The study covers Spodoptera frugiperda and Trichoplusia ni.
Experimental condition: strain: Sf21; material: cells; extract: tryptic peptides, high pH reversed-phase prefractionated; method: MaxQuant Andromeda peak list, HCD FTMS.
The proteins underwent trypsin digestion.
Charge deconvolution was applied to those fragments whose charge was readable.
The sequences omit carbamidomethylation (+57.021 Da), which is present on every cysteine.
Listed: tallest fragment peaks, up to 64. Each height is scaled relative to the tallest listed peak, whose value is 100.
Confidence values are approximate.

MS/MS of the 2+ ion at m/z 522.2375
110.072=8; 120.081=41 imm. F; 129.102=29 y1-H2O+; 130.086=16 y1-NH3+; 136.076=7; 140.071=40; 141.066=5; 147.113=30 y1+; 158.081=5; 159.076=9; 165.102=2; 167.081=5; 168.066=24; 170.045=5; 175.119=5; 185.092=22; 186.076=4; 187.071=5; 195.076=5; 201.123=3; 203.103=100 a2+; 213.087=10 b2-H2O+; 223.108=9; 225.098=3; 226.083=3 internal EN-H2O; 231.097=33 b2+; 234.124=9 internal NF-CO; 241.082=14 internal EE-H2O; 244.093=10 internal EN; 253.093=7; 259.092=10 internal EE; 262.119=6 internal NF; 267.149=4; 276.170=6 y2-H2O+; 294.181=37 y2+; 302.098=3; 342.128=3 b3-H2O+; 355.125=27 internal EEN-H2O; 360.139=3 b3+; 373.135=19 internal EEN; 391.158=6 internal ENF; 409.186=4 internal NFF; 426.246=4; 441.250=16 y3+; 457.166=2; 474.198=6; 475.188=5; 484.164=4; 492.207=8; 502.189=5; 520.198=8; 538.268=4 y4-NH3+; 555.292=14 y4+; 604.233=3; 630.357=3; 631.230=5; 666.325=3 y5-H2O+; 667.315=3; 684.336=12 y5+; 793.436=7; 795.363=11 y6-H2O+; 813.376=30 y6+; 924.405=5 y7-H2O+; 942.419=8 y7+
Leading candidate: TEEENFFK
Assignment confidence: 0.99
Runners-up: none
Monoisotopic mass: 1042.4607 Da
Explained intensity: 68%
Bond coverage: 7 of 7
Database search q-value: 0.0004
Measured neutral mass: 1042.460 Da